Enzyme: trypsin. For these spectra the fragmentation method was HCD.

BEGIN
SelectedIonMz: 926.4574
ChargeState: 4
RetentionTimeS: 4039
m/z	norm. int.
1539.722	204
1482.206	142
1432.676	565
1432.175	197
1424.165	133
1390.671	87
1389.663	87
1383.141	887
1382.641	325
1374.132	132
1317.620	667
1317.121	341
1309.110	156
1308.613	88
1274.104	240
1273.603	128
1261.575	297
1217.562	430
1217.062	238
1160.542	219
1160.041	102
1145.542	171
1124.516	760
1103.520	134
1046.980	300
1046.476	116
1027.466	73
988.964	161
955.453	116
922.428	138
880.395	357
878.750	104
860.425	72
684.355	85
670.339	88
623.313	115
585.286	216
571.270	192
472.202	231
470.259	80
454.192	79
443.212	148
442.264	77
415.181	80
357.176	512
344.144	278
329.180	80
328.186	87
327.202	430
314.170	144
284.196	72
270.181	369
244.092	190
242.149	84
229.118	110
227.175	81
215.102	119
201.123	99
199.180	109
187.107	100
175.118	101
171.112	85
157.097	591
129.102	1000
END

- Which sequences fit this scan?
    (carb)-ILGADLDVVMSLNNLDEESNKKHPFPC(cam)PTSYR 0.99

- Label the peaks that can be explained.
  a1	129.102
y23²⁺ isotope	1383.141
y9	1124.516
y22²⁺ isotope	1317.620
b1	157.097
y24²⁺ isotope	1432.676
int. LGAD	357.176
y20²⁺ isotope	1217.562
b3	327.202
b2	270.181
y7	880.395
y22²⁺	1317.121
y23²⁺	1382.641
y10	1261.575
int. DLD	344.144
y21²⁺ isotope	1274.104
y20²⁺	1217.062
int. NLDE	472.202
y19²⁺ isotope	1160.542
y24²⁺	1432.175
int. GAD	244.092
y16²⁺	988.964
y22-NH3²⁺ isotope	1309.110
int. DLDV	443.212
int. DVV	314.170
y23-NH3²⁺	1374.132
y21²⁺	1273.603
int. DV	215.102
y17²⁺	1046.476
y5	623.313
int. DL	229.118
y19²⁺	1160.041
y1	175.118
int. DV-CO	187.107
int. SL	201.123
y22-NH3²⁺	1308.613
int. LDV	328.186
y11 isotope	1390.671
y11	1389.663
int. LG	171.112
int. LGA	242.149
int. ADLD	415.181
y8	1027.466
b23³⁺	860.425